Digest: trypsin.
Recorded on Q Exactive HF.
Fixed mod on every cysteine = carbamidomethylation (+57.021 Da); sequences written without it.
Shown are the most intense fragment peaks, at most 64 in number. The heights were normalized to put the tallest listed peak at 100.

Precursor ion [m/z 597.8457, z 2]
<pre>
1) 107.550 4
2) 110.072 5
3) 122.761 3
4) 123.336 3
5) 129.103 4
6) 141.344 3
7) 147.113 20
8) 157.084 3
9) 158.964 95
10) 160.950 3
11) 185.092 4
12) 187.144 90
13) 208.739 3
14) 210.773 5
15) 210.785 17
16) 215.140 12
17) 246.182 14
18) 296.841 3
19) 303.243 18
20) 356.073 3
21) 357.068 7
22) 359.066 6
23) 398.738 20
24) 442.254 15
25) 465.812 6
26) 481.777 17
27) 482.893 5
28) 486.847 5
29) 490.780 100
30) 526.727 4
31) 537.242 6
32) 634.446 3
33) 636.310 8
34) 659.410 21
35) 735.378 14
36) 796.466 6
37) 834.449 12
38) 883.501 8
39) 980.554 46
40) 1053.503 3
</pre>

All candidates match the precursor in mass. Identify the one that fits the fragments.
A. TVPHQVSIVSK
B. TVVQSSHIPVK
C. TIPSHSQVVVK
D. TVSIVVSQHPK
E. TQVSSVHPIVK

Answer C: TIPSHSQVVVK. For the b and y ions, the match counts are 1 for A, 2 for B, 10 for C, 1 for D and 2 for E.

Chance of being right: 0.99
What each peak is: 110.072 (immonium H); 129.103 (y1-H2O); 147.113 (y1); 185.092 (int(PS)); 187.144 (a2); 215.140 (b2); 246.182 (y2); 398.738 (y7(2+)); 442.254 (y8(2+)); 481.777 (y9-H2O(2+)); 490.780 (y9(2+)); 537.242 (int(PSHSQ)); 636.310 (int(PSHSQV)); 659.410 (y6); 796.466 (y7); 883.501 (y8); 980.554 (y9)